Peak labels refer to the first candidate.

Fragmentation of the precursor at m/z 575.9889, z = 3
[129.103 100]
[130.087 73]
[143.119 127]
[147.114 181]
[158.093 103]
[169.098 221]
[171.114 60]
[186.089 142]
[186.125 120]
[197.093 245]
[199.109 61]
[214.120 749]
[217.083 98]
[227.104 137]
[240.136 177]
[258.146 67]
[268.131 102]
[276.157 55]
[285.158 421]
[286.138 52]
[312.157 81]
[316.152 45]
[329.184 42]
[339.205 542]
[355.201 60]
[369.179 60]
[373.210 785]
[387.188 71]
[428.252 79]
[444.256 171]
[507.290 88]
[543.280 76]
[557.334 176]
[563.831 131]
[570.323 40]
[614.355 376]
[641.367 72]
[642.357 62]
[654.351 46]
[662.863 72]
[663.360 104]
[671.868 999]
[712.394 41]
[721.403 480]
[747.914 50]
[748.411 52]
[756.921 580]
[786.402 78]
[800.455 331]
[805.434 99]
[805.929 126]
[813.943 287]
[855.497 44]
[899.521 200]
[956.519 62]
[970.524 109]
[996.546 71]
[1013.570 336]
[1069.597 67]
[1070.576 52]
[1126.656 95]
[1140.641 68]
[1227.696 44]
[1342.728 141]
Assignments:
- 147.114: y1 +K
- 276.157: y2 +E
- 373.210: y3 +P
- 557.334: y5 +IA
- 800.455: y7 +KD
- 899.521: y8 +V
- 1013.570: y9 +N
- 507.290: y9^2
- 1126.656: y10 +L
- 563.831: y10^2
- 1227.696: y11 +T
- 614.355: y11^2
- 1342.728: y12 +D
- 671.868: y12^2
- 721.403: y13^2 +V
- 756.921: y14^2 +A
- 813.943: y15^2 +N
- 214.120: b2 +VN
- 285.158: b3 +A
- 129.103: y1-18
- 130.087: y1-17
- 258.146: y2-18
- 355.201: y3-18
- 654.351: y6-18
- 996.546: y9-17
- 662.863: y12-18^2
- 663.360: y12-17^2
- 712.394: y13-18^2
- 747.914: y14-18^2
- 748.411: y14-17^2
- 805.434: y15-17^2
- 197.093: b2-17
- 268.131: b3-17
- 186.125: a2
- 143.119: internal AV-28
- 158.093: internal NA-28
- 169.098: internal AP
- 171.114: internal AV
- 186.089: internal NA
- 199.109: internal PE-28
- 217.083: internal DT
- 227.104: internal PE
- 316.152: internal VDT
- 329.184: internal TLN
- 387.188: internal AVDT
- 428.252: internal TLNV
- 805.929: y15-17^2 isotope
Putative IDs: {"VNAVDTLNVKDIAPEK": "99%"}
Mods: none; Molecular formula: C75H128N20O26; Precursor mass error: +8.1 ppm; Explained intensity: 83%; Bonds covered: 13 of 15; Organism: Homo sapiens; Neutral mass: 1724.945 Da; Stretches of unproven order: K10-D11, I12-A13

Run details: Sample origin: Homo sapiens. The sample was digested using trypsin. Frag. method: HCD.